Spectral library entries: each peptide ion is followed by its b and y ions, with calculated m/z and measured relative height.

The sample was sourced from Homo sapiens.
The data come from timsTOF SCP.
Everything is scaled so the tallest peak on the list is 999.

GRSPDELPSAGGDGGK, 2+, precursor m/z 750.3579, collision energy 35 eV
490.226 699 y6
513.242 944 b5
561.263 999 y7
642.284 608 b6
745.348 536 y9
755.368 745 b7
939.453 363 b9
1010.490 790 b10

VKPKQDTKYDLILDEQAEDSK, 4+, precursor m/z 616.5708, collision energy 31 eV
339.159 471 y6^2
349.172 502 y3
399.229 999 b7^2
478.214 572 y4
549.251 710 y5
658.864 377 b11^2
677.310 635 y6
715.406 502 b12^2
771.948 364 b13^2
806.353 402 y7
829.462 672 b14^2
921.380 63 y8
925.547 245 b8
1034.464 320 y9

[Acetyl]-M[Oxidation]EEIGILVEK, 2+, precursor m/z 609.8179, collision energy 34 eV
276.155 298 y2
319.096 409 b2
375.224 255 y3
448.138 999 b3
488.308 516 y4
561.222 339 b4
601.392 278 y5
618.244 329 b5
658.413 687 y6
731.328 248 b6
771.497 570 y7
900.540 241 y8
1029.583 238 y9

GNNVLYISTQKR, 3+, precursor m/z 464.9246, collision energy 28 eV
303.214 358 y2
366.722 559 y6^2
385.183 722 b4
448.253 999 y7^2
504.795 968 y8^2
532.320 597 y4
619.352 182 y5
732.436 232 y6
895.500 597 y7
962.494 502 b9

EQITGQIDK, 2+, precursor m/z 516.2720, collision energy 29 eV
262.140 346 y2
375.224 361 y3
472.240 303 b4
503.282 179 y4
560.304 999 y5
657.320 330 b6
661.352 875 y6
774.436 253 y7
902.494 253 y8

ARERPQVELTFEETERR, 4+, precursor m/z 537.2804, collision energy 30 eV
305.675 509 b5^2
331.220 412 y2
345.680 334 y5^2
357.188 654 b3
410.201 394 y6^2
419.238 446 b7^2
460.263 382 y3
483.736 579 y7^2
483.759 806 b8^2
513.289 37 b4
534.259 390 y8^2
540.301 992 b9^2
561.310 208 y4
590.801 865 y9^2
590.825 999 b10^2
610.342 397 b5
655.323 431 y10^2
664.359 468 b11^2
690.353 397 y5
704.857 349 y11^2
728.881 275 b12^2
793.402 327 b13^2
817.413 200 y13^2
819.396 171 y6
843.926 312 b14^2
908.447 349 b15^2
966.464 227 y7

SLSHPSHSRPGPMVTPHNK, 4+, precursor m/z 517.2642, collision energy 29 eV
398.215 999 y3
495.249 179 b9^2
495.267 510 y4
522.267 650 b5
596.315 222 y5
686.333 401 b13^2
695.383 340 y6
729.375 266 y13^2
735.867 406 b14^2
821.418 327 y15^2

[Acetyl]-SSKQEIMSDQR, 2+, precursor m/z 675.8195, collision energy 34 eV
303.178 345 y2
345.177 225 b3
418.204 245 y3
473.235 394 b4
505.237 231 y4
602.278 317 b5
636.277 999 y5
715.362 97 b6
749.361 245 y6
846.403 160 b7
878.404 203 y7
1006.462 342 y8
1048.462 245 b9
1221.589 157 y10

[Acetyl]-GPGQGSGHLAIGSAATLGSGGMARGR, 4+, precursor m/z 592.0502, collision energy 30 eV
567.296 507 y12^2
581.286 293 b13^2
616.805 315 b14^2
652.323 280 b15^2
702.847 999 b16^2
704.362 411 y7
787.900 462 b18^2
888.437 134 b21^2
1232.602 189 b14
1303.639 126 b15

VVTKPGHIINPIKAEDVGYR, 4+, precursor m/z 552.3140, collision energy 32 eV
300.192 240 b3
338.182 204 y2
360.214 440 b7^2
395.204 999 y3
416.756 513 b8^2
428.287 246 b4
469.241 315 y8^2
494.272 651 y4
525.783 292 y9^2
530.319 348 b10^2
574.309 644 y10^2
578.846 401 b11^2
582.361 296 b6
609.299 808 y5
631.330 726 y11^2
687.872 375 y12^2
719.420 565 b7
738.342 381 y6
744.414 283 y13^2
809.379 937 y7
812.944 194 y14^2
832.504 263 b8
841.455 240 y15^2
889.981 730 y16^2
937.474 440 y8
954.029 30 y17^2
1050.558 118 y9
1059.631 62 b10
1147.611 332 y10
1261.654 191 y11
1374.738 414 y12